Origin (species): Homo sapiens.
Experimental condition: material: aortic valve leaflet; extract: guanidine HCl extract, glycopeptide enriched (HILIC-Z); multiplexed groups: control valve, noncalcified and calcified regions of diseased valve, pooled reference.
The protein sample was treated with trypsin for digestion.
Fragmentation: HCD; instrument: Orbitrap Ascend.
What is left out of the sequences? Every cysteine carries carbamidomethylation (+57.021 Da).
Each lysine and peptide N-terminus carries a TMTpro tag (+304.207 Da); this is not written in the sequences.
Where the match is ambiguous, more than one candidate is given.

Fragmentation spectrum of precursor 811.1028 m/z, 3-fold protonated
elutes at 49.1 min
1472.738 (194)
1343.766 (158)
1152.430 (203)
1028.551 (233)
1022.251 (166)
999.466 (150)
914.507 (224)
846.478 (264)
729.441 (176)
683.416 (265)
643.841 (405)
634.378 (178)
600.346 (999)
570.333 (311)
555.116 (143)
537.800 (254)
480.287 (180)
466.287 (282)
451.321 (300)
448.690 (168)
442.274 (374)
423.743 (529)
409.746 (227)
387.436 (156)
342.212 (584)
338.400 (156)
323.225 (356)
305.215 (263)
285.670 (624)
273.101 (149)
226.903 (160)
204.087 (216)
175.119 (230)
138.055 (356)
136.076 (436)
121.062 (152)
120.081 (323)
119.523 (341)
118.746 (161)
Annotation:
600.346: y5
285.670: b2++
342.212: b3++
423.743: b4++
136.076: immonium Y
643.841: b8-H2O++
442.274: b1
570.333: b2
683.416: b3
846.478: b4
305.215: tag ion
537.800: b6++
1028.551: y9
175.119: y1
914.507: y8
1472.738: y13
480.287: b5++
Putative peptide: HQLYIDETVNSNIPTNLR
Match confidence: confident, 99%
Mods: only the fixed ones | Elemental formula: C100[13C]7H172N28[15N]2O34 | Mass error: +1.6 ppm | Bonds covered: 10 of 17 | Protein: Fibrinogen beta chain (FGB, P02675) | Residues whose order the peaks leave open: E7-V9, S11-I13, P14-L17